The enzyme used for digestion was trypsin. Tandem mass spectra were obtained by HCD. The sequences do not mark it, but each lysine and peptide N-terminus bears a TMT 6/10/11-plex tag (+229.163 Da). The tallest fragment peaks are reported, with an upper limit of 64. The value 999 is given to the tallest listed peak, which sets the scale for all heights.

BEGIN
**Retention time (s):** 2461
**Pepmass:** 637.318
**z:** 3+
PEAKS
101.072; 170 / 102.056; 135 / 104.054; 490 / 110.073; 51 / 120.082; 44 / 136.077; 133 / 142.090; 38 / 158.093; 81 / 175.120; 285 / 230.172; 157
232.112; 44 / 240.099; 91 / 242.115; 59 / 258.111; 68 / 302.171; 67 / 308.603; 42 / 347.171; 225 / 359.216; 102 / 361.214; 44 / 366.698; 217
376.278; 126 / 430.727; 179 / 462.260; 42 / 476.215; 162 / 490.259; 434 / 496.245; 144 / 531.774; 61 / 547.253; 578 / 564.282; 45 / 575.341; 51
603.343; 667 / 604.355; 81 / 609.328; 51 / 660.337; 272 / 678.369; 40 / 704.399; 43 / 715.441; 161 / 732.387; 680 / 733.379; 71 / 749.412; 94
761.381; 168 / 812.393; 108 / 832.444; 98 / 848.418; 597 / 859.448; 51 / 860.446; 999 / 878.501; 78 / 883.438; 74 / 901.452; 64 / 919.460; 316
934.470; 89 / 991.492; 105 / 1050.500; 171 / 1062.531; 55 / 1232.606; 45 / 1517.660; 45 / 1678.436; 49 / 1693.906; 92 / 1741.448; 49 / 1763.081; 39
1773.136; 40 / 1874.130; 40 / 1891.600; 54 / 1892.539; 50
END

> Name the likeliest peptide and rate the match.
EMLEQMASTLAEGDR, firm, 99%

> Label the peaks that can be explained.
mz,ion
101.072,Imm-Q
102.056,Imm-E
104.054,Imm-M
158.093,y1-17
175.120,y1
230.172,intact tag
240.099,internal EQ-18
258.111,internal EQ
347.171,y3
359.216,b1
462.260,a2
476.215,y4
490.259,b2
547.253,y5
603.343,b3
660.337,y6
732.387,b4
761.381,y7
848.418,y8
860.446,b5
901.452,y9-18
919.460,y9
991.492,b6
1050.500,y10
1062.531,b7
1232.606,b9-18
Likely also present: GFPLAYVGDVVGTGSSR [z=3] - y6 564.282, b5 715.441, b6 878.501, y10 934.470